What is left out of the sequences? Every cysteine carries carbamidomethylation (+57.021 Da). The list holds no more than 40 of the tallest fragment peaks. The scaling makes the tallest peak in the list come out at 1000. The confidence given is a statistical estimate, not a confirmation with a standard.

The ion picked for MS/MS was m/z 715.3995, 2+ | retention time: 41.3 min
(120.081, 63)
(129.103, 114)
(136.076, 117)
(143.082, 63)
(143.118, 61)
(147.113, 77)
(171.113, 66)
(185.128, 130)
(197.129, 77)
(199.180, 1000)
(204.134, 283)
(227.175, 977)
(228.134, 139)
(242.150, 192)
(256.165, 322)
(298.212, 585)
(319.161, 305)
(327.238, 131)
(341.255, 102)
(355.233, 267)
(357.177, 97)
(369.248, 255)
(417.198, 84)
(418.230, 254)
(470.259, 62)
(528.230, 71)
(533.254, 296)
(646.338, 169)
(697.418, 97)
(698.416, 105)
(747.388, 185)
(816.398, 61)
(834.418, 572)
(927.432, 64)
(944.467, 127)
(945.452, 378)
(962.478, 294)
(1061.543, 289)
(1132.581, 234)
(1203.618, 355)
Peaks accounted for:
y1 +K: 147.113
y2 +G: 204.134
y3 +D: 319.161
y4 +V: 418.230
y5 +D: 533.254
y6 +L: 646.338
y7 +T: 747.388
y8 +S: 834.418
y9 +Q: 962.478
y10 +V: 1061.543
y11 +A: 1132.581
y12 +A: 1203.618
b2 +IL: 227.175
b3 +A: 298.212
b4 +A: 369.248
y1-H2O: 129.103
y9-H2O: 944.467
y9-NH3: 945.452
a2: 199.180
a4: 341.255
int(AA): 143.082
int(AV-CO): 143.118
int(AV): 171.113
int(LA): 185.128
int(VQ): 228.134
int(AAV): 242.150
int(LAA): 256.165
int(LAAV): 355.233
int(STLD): 417.198
Ranking:
1) ILAAVQSTLDVDGK | 99%
Modifications: none
Backbone bonds with an ion: 12 of 13
Neutral mass: 1428.784 Da
Residues whose order the peaks leave open: none

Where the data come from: The digesting enzyme was trypsin. MS instrument: Q Exactive | fragmentation: HCD.